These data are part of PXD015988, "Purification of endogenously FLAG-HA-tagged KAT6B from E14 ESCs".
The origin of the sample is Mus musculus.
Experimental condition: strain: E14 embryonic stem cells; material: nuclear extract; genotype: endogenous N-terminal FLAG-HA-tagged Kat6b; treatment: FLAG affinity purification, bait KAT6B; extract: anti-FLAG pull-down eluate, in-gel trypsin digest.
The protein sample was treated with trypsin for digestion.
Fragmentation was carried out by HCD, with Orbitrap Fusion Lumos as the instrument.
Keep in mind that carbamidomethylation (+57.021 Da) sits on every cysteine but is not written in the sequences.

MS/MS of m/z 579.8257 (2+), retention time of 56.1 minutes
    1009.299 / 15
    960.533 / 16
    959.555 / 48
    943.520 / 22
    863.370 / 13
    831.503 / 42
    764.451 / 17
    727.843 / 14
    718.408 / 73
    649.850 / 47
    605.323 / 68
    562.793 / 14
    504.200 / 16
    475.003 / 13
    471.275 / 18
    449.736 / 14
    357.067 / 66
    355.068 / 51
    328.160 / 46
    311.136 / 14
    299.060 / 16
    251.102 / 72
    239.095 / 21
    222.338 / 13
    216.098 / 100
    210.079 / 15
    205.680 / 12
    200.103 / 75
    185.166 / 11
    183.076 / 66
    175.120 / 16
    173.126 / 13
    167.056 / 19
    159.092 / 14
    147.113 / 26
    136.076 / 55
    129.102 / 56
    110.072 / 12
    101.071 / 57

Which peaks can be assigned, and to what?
[(147.113, "y1 +K"), (605.323, "y6"), (718.408, "y7 +L"), (831.503, "y8 +L"), (959.555, "y9 +Q"), (200.103, "b2 +AQ"), (328.160, "b3 +Q"), (129.102, "y1-H2O"), (471.275, "y9-H2O^2"), (183.076, "b2-NH3"), (311.136, "b3-NH3"), (101.071, "imm(Q)")]

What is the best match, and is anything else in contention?
AQQLLSSGNLK, probability 99%

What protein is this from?
Lysine-specific demethylase 5B (Kdm5b, Q80Y84), residues 1266 to 1276.